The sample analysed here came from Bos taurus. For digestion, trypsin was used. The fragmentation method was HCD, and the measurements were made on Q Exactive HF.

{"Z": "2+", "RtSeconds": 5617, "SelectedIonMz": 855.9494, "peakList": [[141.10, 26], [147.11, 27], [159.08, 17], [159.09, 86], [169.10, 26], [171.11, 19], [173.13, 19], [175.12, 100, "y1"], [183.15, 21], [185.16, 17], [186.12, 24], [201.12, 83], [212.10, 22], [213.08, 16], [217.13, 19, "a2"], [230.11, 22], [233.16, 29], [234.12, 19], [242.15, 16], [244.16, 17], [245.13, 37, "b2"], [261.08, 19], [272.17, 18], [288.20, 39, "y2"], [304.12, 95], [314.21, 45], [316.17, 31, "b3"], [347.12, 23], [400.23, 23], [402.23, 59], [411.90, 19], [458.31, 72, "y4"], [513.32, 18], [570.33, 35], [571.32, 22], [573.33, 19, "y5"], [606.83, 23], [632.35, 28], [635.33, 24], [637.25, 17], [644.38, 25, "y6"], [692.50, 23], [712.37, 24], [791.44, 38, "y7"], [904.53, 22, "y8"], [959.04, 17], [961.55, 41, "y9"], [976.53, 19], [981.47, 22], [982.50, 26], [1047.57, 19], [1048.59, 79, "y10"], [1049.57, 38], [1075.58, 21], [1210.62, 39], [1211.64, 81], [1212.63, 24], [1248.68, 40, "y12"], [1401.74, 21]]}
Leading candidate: FPAM(ox)SLSGLFAN(deam)AVLR
Confidence: very high, 99%
Lower-ranked matches: -
Calculated mass: 1709.8811 Da
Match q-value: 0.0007